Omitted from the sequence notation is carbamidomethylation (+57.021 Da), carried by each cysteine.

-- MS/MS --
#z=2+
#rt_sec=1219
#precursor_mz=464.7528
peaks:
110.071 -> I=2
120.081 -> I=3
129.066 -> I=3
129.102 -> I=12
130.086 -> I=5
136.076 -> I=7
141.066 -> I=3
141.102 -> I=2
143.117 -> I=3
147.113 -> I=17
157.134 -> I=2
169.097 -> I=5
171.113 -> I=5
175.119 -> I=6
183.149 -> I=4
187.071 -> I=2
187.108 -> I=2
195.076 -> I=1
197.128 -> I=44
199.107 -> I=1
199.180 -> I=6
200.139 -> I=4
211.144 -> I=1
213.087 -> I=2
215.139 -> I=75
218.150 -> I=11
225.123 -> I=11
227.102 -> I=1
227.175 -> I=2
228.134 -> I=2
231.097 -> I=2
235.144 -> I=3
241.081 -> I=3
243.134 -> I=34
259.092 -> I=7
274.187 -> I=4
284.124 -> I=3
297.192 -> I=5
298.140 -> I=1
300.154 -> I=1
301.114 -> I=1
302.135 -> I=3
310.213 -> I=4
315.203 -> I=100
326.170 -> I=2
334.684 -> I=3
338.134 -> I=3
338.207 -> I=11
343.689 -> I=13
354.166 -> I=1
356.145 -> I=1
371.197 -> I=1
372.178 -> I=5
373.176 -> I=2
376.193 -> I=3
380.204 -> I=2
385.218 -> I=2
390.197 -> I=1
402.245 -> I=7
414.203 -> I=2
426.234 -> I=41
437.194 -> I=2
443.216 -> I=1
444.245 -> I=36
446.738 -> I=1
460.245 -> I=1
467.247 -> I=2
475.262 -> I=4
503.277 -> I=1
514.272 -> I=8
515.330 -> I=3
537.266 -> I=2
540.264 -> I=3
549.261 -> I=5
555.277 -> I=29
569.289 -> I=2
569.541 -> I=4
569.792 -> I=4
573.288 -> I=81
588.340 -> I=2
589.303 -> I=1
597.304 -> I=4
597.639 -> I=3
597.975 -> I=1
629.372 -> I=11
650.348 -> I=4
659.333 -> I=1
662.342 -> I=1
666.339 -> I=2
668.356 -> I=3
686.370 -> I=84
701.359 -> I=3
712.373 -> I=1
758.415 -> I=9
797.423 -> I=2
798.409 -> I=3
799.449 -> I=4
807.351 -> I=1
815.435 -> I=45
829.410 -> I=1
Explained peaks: 147.113 y1 +K, 218.150 y2 +A, 315.203 y3 +P, 444.245 y4 +E, 573.288 y5 +E, 686.370 y6 +L, 343.689 y6 2+, 799.449 y7 +L, 243.134 b2 +EL, 129.102 y1-H2O, 130.086 y1-NH3, 200.139 y2-H2O, 297.192 y3-H2O, 426.234 y4-H2O, 555.277 y5-H2O, 668.356 y6-H2O, 334.684 y6-H2O 2+, 225.123 b2-H2O, 338.207 b3-H2O, 467.247 b4-H2O, 215.139 a2, 141.102 internal-PA-CO, 169.097 internal-PA, 199.107 internal-EP-CO, 199.180 internal-LL-CO, 227.102 internal-EP, 227.175 internal-LL, 231.097 internal-EE-CO, 241.081 internal-EE-H2O, 259.092 internal-EE, 298.140 internal-EPA, 338.134 internal-EEP-H2O, 354.166 internal-LEE-H2O, 356.145 internal-EEP, 372.178 internal-LEE
Sequence: ELLEEPAK (firm)
Mods: none; Theoretical neutral mass: 927.4913 Da; Precursor error: -0.3 ppm; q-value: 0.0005
Looks chimeric with: IGENIQVR (2+, m/z 464.76): 171.113 b2, 175.119 y1, 274.187 y2, 300.154 b3, 402.245 y3, 515.330 y4, 629.372 y5, 758.415 y6, 815.435 y7

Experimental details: Enzyme used for proteolysis: trypsin. The mass spectrometer used was LTQ Orbitrap, with HCD as the fragmentation method.